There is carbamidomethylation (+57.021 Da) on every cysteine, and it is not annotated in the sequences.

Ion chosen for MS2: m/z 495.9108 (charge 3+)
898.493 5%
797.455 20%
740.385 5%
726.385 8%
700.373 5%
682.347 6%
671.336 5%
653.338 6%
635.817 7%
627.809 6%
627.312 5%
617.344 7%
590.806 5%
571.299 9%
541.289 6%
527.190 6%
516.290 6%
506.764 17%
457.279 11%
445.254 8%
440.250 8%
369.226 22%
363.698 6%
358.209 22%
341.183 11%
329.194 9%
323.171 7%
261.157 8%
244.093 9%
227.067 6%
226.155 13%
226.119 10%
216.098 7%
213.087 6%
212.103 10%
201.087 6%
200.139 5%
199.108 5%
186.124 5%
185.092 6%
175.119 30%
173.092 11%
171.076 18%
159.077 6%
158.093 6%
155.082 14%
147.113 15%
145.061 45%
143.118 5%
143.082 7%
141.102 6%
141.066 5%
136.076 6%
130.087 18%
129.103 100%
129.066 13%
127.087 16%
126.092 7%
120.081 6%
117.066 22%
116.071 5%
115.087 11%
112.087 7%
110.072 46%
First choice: SGAEDQTPKDVPNK
Match probability: 99%
Modifications: none; Molecular formula: C61H100N18O25; Monoisotopic mass: 1484.7107 Da; Mass error: -0.1 ppm; Explained intensity: 43%; Protein match: Trans-Golgi network integral membrane protein 2 (TGOLN2, O43493); Position in protein: 196-209; Species: Homo sapiens; Measured neutral mass: 1484.711 Da
Peak identities: 147.11 y1 +K, 261.16 y2 +N, 358.21 y3 +P, 457.28 y4 +V, 797.46 y7 +PKD, 898.49 y8 +T, 571.30 y10²⁺ +DQ, 635.82 y11²⁺ +E, 671.34 y12²⁺ +A, 145.06 b2 +SG, 216.10 b3 +A, 129.10 y1-H2O, 130.09 y1-NH3, 341.18 y3-NH3, 440.25 y4-NH3, 627.31 y11-NH3²⁺, 117.07 a2, 627.81 y11-NH3²⁺ 13C

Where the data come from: Sample: Homo sapiens. Experimental condition: material: colon mucosa biopsy; clinical group: rheumatoid arthritis, gastrointestinal healthy; method: label-free LC-MS/MS, Q Exactive Plus, positive DDA. The peptides come from proteins digested with trypsin. MS2 fragmentation method: HCD.